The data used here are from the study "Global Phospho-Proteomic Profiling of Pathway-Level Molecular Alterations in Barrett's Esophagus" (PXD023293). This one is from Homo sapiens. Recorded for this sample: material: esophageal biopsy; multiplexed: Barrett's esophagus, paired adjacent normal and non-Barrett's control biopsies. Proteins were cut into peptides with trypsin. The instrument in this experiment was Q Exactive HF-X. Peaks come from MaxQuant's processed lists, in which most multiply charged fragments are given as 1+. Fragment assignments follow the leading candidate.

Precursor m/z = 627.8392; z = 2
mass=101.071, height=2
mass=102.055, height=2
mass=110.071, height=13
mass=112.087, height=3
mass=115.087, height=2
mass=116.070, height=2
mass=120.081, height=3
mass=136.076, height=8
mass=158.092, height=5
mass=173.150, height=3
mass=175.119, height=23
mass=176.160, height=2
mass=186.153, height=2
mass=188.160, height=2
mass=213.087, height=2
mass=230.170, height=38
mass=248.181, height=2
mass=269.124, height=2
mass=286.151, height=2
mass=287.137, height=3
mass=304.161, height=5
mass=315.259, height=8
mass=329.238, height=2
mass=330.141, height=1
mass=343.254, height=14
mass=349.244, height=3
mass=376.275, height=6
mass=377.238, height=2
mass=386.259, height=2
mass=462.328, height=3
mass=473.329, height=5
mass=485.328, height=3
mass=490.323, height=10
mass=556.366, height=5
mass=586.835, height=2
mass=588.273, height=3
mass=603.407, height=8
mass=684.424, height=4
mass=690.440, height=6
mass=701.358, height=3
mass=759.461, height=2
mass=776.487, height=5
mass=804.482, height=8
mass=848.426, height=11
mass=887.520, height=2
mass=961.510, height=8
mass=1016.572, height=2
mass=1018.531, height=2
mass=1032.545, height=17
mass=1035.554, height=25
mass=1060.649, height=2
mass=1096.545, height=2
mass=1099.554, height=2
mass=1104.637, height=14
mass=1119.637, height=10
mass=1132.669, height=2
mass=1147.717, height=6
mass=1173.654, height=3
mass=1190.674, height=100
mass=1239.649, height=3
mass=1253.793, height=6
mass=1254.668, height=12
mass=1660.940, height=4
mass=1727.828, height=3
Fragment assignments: 175.119: y1, 304.161: y2, 343.254: b1, 490.323: b2, 603.407: b3, 690.440: b4, 804.482: b5, 158.092: y1-NH3, 286.151: y2-H2O, 287.137: y2-NH3, 588.273: y5-CH4SO, 701.358: y6-CH4SO, 848.426: y7-CH4SO, 887.520: b6-CH4SO, 315.259: a1, 462.328: a2, 776.487: a5, 1254.668: precursor, 102.055: imm. E, 112.087: imm. R-NH3, 120.081: imm. F, 230.170: intact tag
Candidate: [+229.1629]-LFLSNM[+15.9949]ER (very high)
Chemical formula: C52[13C]4H92N13[15N]O16S; Calculated monoisotopic mass: 1253.6641 Da; Precursor mass error: -0.2 ppm; Share of listed intensity explained: 38%; Backbone bonds with an ion: 7 of 7; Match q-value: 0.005; Precursor neutral mass: 1253.664 Da